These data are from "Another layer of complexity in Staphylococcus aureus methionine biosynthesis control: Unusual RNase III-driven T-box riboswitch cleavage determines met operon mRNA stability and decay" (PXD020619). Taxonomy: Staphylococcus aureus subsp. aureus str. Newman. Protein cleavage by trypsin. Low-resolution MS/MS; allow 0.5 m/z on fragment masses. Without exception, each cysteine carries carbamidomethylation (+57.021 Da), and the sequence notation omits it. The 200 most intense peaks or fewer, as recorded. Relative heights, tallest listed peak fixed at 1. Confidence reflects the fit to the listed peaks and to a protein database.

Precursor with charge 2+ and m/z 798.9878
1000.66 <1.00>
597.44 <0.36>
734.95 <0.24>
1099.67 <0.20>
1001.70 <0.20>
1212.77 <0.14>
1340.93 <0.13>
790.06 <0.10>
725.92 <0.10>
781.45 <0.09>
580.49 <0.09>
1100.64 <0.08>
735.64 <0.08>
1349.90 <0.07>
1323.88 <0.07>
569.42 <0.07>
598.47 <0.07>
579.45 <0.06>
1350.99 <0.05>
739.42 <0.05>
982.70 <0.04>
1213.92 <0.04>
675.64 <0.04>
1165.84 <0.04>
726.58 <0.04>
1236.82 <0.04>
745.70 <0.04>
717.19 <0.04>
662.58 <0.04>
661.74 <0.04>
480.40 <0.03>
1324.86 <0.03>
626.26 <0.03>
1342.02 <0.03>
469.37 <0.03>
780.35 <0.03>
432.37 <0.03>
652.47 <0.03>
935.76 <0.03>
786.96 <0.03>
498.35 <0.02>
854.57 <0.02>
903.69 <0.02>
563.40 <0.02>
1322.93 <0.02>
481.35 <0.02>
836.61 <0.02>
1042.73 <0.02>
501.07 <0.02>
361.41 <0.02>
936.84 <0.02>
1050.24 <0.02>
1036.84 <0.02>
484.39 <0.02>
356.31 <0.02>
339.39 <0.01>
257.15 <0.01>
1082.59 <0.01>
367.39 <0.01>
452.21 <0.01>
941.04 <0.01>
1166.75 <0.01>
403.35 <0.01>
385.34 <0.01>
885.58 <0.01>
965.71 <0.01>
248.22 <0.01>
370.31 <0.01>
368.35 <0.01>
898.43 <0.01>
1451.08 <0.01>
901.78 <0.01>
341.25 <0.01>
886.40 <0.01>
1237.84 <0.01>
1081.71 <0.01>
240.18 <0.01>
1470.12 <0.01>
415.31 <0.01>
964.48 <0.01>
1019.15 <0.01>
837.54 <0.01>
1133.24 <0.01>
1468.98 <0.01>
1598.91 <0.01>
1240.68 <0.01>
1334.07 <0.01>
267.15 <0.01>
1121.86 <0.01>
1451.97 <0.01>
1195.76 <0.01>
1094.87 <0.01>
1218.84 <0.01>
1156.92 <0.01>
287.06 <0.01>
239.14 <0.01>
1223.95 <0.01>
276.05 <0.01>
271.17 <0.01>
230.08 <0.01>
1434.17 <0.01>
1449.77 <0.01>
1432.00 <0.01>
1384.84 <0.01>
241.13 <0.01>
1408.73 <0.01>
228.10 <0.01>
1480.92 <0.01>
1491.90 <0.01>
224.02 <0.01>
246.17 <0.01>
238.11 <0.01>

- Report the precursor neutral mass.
  First m/z − 1.00728, then × 2: 1595.961 Da.

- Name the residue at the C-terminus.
  Lysine, i.e. K.

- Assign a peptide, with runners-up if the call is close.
  KKQIVPQITEALTK, very high, 99%

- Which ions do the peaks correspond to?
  [(432.37, "y4"), (480.40, "b4-H2O"), (498.35, "b4"), (569.42, "a5"), (579.45, "b5-H2O"), (580.49, "b5-NH3"), (597.44, "b5"), (598.47, "b5 iso1"), (662.58, "y6"), (725.92, "b13 2+ or y13-H2O 2+"), (734.95, "y13 2+"), (790.06, "precursor-H2O 2+"), (903.69, "y8"), (935.76, "b8"), (936.84, "b8 iso1"), (982.70, "y9-H2O"), (1000.66, "y9"), (1001.70, "y9 iso1"), (1099.67, "y10"), (1100.64, "y10 iso1"), (1165.84, "b10"), (1166.75, "b10 iso1"), (1212.77, "y11"), (1213.92, "y11 iso1"), (1236.82, "b11"), (1237.84, "b11 iso1"), (1322.93, "y12-H2O"), (1323.88, "y12-NH3"), (1324.86, "y12-NH3 iso1"), (1340.93, "y12"), (1342.02, "y12 iso1"), (1349.90, "b12"), (1350.99, "b12 iso1")]

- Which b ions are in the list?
  b4, b5, b8, b10, b11 and b12.

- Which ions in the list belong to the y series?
  y4, y6, y8, y9, y10, y11, y12 and y13.

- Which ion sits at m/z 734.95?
  m/z: 734.95 | Ion: y13 2+ | Description: the last 13 residues (KQIVPQITEALTK), charge 2+

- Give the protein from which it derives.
  Probable manganese-dependent inorganic pyrophosphatase (ppaC, P65752), residues 296 to 309.